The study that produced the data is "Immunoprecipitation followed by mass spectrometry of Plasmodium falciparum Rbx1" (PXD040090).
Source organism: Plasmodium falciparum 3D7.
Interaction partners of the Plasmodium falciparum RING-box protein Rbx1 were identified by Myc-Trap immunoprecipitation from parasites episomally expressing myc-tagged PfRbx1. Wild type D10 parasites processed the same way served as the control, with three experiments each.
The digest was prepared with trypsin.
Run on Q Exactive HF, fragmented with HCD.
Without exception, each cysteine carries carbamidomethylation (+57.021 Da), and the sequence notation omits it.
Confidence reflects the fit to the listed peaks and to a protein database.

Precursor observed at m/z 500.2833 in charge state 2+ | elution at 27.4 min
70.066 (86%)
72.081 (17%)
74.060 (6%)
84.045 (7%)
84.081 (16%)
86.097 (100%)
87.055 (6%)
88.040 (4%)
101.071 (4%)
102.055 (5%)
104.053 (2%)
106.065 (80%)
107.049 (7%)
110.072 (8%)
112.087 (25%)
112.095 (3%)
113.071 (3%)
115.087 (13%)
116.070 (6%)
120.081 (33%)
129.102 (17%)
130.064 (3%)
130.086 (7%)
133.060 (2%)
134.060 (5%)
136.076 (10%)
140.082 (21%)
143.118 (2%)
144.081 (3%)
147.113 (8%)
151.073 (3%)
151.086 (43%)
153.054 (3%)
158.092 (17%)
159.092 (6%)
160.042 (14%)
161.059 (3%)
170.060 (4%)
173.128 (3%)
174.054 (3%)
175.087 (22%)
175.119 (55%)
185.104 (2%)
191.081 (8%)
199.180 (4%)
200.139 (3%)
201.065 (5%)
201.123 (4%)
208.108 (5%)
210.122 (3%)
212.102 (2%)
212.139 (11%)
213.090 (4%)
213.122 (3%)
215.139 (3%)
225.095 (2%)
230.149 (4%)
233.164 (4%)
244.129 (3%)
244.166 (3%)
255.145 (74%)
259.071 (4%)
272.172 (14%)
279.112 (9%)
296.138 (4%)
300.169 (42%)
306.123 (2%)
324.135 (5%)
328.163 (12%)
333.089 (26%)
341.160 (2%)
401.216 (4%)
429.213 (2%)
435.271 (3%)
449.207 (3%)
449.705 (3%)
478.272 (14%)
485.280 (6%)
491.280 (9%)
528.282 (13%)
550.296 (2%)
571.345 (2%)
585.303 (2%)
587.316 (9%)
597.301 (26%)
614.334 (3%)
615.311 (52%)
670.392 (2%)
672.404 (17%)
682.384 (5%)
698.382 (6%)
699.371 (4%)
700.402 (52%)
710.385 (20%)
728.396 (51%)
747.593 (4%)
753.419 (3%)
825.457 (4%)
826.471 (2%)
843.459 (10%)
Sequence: SLNNVISPR
Posterior probability: 40%
Ion assignments: 70.07 immonium P; 72.08 immonium V; 86.10 immonium L/I; 87.06 immonium N; 112.09 immonium R-NH3; 158.09 y1-NH3; 173.13 a2; 175.12 y1; 201.12 b2; 255.15 y2-NH3; 272.17 y2; 328.16 internal-NNV; 401.22 a4; 429.21 b4; 491.28 prec-H2O++; 528.28 b5; 571.35 y5; 700.40 a7; 710.39 b7-H2O; 728.40 b7; 825.46 b8